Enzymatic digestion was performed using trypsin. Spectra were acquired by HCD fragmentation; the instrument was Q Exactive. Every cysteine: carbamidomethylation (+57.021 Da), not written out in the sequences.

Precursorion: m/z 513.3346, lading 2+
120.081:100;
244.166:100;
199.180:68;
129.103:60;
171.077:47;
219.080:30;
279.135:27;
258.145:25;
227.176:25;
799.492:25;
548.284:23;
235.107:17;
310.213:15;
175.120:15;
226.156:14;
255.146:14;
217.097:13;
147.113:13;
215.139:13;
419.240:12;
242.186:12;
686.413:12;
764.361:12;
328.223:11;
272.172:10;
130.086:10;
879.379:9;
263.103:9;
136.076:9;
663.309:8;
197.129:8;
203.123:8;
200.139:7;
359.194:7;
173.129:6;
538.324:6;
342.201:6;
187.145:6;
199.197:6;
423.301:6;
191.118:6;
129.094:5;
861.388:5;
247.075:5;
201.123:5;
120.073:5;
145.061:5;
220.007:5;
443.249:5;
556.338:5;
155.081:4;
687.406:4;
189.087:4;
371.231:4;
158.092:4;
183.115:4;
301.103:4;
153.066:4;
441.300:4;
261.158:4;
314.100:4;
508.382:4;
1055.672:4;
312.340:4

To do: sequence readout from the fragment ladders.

At charge 2+, a precursor m/z of 513.3346 gives a neutral mass of 1024.655 Da.

y ladder, read from the C-terminal end, beginning with water plus a proton (19.018):
y1 147.113: +128.095 = K
y2 244.166: +97.053 = P
y3 359.194: +115.028 = D
y? 686.413: +327.219 = a gap of unknown composition
y? 799.492: +113.079 = L/I
Beyond the last y ion, up to the whole peptide (MH+): 226.17 = tentatively L/I + L/I

That gives <226.17>L<327.219>DPK; these steps do not settle the rest. I and L are not distinguished.

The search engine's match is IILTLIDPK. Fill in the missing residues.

II accounts for the 226.17 gap (calc. 226.168).
TLI accounts for the 327.219 gap (calc. 327.216).
Calculated mass 1024.653 Da; observed 1024.655 Da.

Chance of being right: 0.99
Peak annotations: 147.113 y1, 244.166 y2, 359.194 y3, 686.413 y6, 799.492 y7, 227.176 b2, 129.103 y1-H2O, 130.086 y1-NH3, 226.156 y2-H2O, 423.301 b4-H2O, 199.180 a2, 310.213 internal ILT-H2O, 328.223 internal ILT, 342.201 internal LID, 443.249 internal TLID